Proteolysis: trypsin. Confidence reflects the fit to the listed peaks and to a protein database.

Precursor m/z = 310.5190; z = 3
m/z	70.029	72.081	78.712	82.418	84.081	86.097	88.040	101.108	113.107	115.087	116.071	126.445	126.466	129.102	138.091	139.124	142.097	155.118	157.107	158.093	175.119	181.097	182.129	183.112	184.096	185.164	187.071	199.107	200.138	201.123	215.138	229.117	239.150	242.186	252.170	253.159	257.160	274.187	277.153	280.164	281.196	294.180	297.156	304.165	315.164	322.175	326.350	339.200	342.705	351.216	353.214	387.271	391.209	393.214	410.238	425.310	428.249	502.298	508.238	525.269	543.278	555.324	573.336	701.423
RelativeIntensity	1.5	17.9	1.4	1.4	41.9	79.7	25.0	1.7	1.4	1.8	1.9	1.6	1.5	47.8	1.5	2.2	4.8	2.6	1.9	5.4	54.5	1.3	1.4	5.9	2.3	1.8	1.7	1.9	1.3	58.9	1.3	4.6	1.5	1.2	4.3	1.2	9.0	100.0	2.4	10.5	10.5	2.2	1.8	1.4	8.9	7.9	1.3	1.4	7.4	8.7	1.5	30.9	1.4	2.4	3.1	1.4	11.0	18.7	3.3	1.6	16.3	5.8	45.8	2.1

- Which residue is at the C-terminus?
  That is arginine (R).

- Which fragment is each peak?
  175.119: y1, 274.187: y2, 387.271: y3, 502.298: y4, 573.336: y5, 701.423: y6, 351.216: y6++, 229.117: b2, 428.249: b4, 543.278: b5, 157.107: y1-H2O, 158.093: y1-NH3, 257.160: y2-NH3, 555.324: y5-H2O, 342.705: y6-NH3++, 339.200: b3-H2O, 410.238: b4-H2O, 525.269: b5-H2O, 88.040: a1, 201.123: a2, 187.071: int. AD, 200.138: int. KA, 242.186: int. LK, 315.164: int. KAD, 72.081: imm V, 84.081: imm K-NH3, 86.097: imm L/I, 101.108: imm K

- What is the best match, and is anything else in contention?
    DLKADLVR (confidence 0.99)

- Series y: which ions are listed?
  y1, y2, y3, y4, y5 and y6.